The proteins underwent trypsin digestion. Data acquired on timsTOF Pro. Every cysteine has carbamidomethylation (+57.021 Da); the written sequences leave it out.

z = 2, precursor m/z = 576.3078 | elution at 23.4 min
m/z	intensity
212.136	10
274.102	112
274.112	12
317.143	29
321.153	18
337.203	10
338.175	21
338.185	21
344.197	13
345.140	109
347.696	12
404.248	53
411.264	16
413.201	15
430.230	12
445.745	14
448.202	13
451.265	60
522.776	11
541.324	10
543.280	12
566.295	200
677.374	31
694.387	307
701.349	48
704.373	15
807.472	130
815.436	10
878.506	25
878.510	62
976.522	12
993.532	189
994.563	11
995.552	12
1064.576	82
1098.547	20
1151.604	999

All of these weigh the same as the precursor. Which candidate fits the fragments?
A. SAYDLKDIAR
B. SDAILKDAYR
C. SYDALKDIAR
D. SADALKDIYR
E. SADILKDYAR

SADALKDIYR, labeled D. Number of matched b and y ions: 2 for A, 4 for B, 2 for C, 12 for D and 4 for E.

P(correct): 99%
Identified fragments: b3 at 274.102, a4 at 317.143, y2-NH3 at 321.153, y2 at 338.185, b4 at 345.140, y5²⁺ at 347.696, y3 at 451.265, y4 at 566.295, y5-NH3 at 677.374, y5 at 694.387, b7 at 701.349, y6 at 807.472, y7 at 878.510, y8-NH3 at 976.522, y8 at 993.532, y9 at 1064.576, precursor at 1151.604